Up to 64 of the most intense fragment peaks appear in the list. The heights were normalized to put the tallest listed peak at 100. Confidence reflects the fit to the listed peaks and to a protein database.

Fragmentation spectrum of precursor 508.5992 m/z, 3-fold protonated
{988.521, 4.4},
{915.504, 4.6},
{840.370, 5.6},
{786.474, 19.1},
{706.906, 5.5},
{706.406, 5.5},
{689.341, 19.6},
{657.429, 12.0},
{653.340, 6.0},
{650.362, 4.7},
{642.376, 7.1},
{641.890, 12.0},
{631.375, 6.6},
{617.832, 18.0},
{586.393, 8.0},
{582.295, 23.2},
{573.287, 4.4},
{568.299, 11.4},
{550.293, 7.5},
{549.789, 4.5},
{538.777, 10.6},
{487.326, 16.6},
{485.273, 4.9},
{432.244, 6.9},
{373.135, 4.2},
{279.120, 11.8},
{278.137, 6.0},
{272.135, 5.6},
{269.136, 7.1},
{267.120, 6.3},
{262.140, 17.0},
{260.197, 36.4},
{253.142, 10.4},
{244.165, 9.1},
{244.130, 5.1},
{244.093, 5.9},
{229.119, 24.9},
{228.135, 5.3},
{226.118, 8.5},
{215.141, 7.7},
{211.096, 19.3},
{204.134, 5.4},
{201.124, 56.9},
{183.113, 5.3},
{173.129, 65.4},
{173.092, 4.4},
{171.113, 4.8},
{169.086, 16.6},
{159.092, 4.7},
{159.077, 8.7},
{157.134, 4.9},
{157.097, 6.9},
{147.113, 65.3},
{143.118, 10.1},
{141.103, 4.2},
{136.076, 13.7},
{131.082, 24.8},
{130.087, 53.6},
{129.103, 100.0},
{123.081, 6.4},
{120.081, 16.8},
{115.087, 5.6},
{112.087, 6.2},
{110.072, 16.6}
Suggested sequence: [Formyl]-SRLFRSATESVDK
Confidence: 30%
Lower-ranked matches: S[Formyl]RLFRSATESVDK, 5%
The site of the modification is ambiguous.
Neutral mass: 1522.776 Da
Marked peaks under the best match:
{988.521, 4.4} = ?,
{915.504, 4.6} = ?,
{840.370, 5.6} = ?,
{786.474, 19.1} = ?,
{706.906, 5.5} = ?,
{706.406, 5.5} = ?,
{689.341, 19.6} = b12++,
{657.429, 12.0} = ?,
{653.340, 6.0} = ?,
{650.362, 4.7} = ?,
{642.376, 7.1} = ?,
{641.890, 12.0} = ?,
{631.375, 6.6} = ?,
{617.832, 18.0} = y11-H2O++,
{586.393, 8.0} = ?,
{582.295, 23.2} = b10++,
{573.287, 4.4} = b10-H2O++,
{568.299, 11.4} = ?,
{550.293, 7.5} = ?,
{549.789, 4.5} = ?,
{538.777, 10.6} = b9++,
{487.326, 16.6} = ?,
{485.273, 4.9} = ?,
{432.244, 6.9} = ?,
{373.135, 4.2} = ?,
{279.120, 11.8} = ?,
{278.137, 6.0} = ?,
{272.135, 5.6} = b2,
{269.136, 7.1} = ?,
{267.120, 6.3} = ?,
{262.140, 17.0} = y2,
{260.197, 36.4} = ?,
{253.142, 10.4} = ?,
{244.165, 9.1} = ?,
{244.130, 5.1} = y2-H2O,
{244.093, 5.9} = ?,
{229.119, 24.9} = ?,
{228.135, 5.3} = ?,
{226.118, 8.5} = ?,
{215.141, 7.7} = ?,
{211.096, 19.3} = ?,
{204.134, 5.4} = ?,
{201.124, 56.9} = ?,
{183.113, 5.3} = ?,
{173.129, 65.4} = ?,
{173.092, 4.4} = ?,
{171.113, 4.8} = ?,
{169.086, 16.6} = ?,
{159.092, 4.7} = ?,
{159.077, 8.7} = ?,
{157.134, 4.9} = ?,
{157.097, 6.9} = ?,
{147.113, 65.3} = y1,
{143.118, 10.1} = ?,
{141.103, 4.2} = ?,
{136.076, 13.7} = ?,
{131.082, 24.8} = ?,
{130.087, 53.6} = y1-NH3,
{129.103, 100.0} = y1-H2O,
{123.081, 6.4} = ?,
{120.081, 16.8} = imm. F,
{115.087, 5.6} = ?,
{112.087, 6.2} = imm. R-NH3,
{110.072, 16.6} = ?

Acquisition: Species sampled: Nitrospira moscoviensis. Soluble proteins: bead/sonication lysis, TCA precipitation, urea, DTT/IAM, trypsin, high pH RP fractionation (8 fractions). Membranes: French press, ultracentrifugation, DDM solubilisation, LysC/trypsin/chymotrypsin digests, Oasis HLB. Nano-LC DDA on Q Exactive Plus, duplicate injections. The sample: strain: M-1; genome: NZ_CP011801.1; material: cells; medium: NOB mineral salts medium with nitrite; setting: membrane bioreactor, steady state; extract: membrane protein fraction (DDM solubilised). Digest: trypsin.